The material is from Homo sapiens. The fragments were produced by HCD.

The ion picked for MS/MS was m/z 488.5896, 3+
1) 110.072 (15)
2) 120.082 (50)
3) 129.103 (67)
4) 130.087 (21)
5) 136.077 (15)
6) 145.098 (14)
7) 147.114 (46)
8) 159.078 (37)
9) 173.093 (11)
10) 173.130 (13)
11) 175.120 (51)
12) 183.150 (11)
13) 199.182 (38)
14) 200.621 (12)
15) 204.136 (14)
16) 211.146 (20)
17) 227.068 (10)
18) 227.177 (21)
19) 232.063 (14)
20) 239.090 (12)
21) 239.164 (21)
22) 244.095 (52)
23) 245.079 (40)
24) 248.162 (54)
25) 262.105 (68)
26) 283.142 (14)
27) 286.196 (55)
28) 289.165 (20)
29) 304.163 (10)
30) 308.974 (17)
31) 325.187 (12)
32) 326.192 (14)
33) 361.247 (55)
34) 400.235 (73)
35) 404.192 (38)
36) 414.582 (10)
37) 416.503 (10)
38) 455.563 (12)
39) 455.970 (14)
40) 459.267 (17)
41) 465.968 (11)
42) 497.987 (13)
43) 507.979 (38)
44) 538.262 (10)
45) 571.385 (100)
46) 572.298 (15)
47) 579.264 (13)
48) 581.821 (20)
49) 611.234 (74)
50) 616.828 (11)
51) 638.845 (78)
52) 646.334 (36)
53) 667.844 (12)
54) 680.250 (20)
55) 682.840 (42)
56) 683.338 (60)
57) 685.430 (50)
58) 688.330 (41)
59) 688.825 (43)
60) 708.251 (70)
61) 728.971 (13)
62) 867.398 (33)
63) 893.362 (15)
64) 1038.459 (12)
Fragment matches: y1 +K (147.114), y2 +T (248.162), y3 +L (361.247), y12²⁺ (682.840), y12³⁺ (455.563), y1-H2O (129.103), y1-NH3 (130.087), b4-H2O (325.187), y12²⁺ isotope (683.338)
Assignment: VSGVVEEM[Oxidation]QQLTK, moderate, 80%
Precursor neutral mass: 1462.747 Da